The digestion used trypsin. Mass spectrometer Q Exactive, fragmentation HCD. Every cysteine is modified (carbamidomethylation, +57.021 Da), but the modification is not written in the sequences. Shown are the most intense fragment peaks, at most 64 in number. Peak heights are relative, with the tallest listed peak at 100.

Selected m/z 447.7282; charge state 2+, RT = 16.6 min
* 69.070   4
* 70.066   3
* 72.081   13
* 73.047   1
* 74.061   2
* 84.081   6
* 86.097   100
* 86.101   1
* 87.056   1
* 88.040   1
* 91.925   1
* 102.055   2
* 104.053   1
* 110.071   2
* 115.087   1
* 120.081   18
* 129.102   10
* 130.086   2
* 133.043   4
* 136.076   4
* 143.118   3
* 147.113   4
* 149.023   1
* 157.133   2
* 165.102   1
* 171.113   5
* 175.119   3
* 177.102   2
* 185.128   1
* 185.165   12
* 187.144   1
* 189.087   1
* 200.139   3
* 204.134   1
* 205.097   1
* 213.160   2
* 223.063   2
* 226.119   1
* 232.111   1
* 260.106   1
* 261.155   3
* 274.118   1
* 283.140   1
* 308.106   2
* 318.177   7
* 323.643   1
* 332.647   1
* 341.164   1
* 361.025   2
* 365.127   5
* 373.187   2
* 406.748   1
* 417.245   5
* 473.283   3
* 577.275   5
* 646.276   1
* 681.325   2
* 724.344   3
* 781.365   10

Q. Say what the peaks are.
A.
m/z 72.081: Imm-V
m/z 84.081: Imm-K-NH3
m/z 86.097: Imm-L/I
m/z 87.056: Imm-N
m/z 120.081: Imm-F
m/z 129.102: y1-H2O
m/z 130.086: y1-NH3
m/z 133.043: Imm-C(cam)
m/z 143.118: a2
m/z 147.113: y1
m/z 171.113: b2
m/z 177.102: internal GF-CO
m/z 205.097: internal GF
m/z 232.111: internal CV-CO
m/z 260.106: internal CV
m/z 261.155: y2
m/z 308.106: internal FC
m/z 318.177: b3
m/z 365.127: internal GFC
m/z 417.245: y4
m/z 577.275: b5
m/z 724.344: y6
m/z 781.365: y7

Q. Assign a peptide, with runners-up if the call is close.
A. IGFCVGNK
Assignment confidence: 99%

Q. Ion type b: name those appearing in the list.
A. b2, b3 and b5.

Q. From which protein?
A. Aminotransferase (dapL2, L7VT25, Thermoclostridium stercorarium), residues 246 to 253.

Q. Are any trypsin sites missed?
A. No.

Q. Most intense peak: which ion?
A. The peak at m/z 86.097 belongs to Imm-L/I, i.e. the immonium ion of leucine or isoleucine.